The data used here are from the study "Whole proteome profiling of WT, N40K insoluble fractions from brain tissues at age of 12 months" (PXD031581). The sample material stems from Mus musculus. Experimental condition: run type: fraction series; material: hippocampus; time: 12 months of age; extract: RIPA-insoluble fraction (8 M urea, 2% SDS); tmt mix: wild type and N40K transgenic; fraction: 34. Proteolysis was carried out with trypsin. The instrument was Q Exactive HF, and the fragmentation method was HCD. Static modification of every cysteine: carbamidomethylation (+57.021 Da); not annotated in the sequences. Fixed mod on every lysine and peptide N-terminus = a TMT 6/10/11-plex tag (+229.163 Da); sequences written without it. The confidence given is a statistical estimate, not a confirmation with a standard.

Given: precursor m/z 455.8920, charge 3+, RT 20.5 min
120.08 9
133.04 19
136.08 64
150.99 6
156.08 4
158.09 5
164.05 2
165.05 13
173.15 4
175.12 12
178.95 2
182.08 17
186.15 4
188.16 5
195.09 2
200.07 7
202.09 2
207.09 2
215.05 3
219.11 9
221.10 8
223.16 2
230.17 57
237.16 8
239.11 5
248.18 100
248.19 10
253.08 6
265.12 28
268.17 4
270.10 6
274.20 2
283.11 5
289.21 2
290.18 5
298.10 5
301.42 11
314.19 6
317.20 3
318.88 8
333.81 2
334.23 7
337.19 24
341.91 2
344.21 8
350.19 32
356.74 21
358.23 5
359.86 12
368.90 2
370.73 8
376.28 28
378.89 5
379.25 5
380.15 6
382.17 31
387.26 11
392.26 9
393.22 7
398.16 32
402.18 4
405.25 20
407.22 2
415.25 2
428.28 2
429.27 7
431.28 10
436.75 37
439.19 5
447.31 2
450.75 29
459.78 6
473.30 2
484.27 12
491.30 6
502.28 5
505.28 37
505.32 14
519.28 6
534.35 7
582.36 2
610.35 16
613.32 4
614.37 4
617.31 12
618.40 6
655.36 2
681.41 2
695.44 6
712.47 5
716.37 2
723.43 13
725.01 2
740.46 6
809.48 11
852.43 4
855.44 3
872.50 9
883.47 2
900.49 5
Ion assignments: {"182.08": "y(1)", "317.20": "b(1)", "473.30": "b(2)", "237.16": "b(2)++", "314.19": "b(4)++", "740.46": "b(5)", "370.73": "b(5)++", "900.49": "b(6)", "450.75": "b(6)++", "519.28": "b(7)++", "265.12": "y(2)-CH4SO", "402.18": "y(3)-CH4SO", "610.35": "b(4)-NH3", "723.43": "b(5)-NH3", "883.47": "b(6)-NH3", "289.21": "a(1)", "712.47": "a(5)", "872.50": "a(6)", "133.04": "C(cam) immonium", "136.08": "Y immonium", "230.17": "cleaved tag"}
Possible sequences:
#1 SRPGLCHM(ox)Y [0.70]
#2 none of these [0.30]